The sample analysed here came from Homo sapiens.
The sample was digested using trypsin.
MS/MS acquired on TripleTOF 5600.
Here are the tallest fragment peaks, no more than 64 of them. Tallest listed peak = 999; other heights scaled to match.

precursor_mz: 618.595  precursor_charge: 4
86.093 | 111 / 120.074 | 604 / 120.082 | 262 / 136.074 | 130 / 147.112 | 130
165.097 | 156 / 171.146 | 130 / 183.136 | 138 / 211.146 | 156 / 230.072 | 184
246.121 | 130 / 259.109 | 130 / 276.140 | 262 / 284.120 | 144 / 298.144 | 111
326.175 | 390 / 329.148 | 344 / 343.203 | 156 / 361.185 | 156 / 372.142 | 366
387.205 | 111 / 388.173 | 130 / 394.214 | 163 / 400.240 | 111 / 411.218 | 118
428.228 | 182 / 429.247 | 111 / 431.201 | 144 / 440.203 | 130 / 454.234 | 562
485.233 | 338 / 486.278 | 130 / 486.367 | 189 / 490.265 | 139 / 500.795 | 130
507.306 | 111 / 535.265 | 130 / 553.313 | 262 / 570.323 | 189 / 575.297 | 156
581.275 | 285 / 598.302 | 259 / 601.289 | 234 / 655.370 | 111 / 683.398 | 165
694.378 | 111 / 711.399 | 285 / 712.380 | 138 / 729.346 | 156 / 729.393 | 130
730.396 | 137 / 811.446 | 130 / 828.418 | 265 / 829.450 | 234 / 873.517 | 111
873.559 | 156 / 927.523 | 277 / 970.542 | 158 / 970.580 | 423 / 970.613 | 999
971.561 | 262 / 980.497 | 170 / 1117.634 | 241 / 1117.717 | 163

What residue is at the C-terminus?
Lysine, symbol K.

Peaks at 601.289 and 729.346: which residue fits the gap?
Gap of 128.057 observed, consistent with residue mass 128.059 for glutamine (Q).

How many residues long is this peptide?
Length: 21 residues.

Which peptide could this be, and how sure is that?
FQPLDQVVVDNVFPNC[Carbamidomethyl]ILLLK (0.99)

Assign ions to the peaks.
970.580 = y8 | 927.523 = y16-NH3(2+) | 828.418 = b7 | 120.082 = imm. F | 276.140 = b2 | 1117.634 = y9 | 601.289 = b5 | 486.367 = y4 | 729.346 = b6 | 361.185 = internal NVF | 486.278 = b4 | 147.112 = y1 | 259.109 = b2-NH3 | 387.205 = internal C[Carbamidomethyl]IL | 873.517 = y7

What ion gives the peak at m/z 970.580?
m/z 970.580, ion y8, the last 8 residues (PNCILLLK), charge 1+.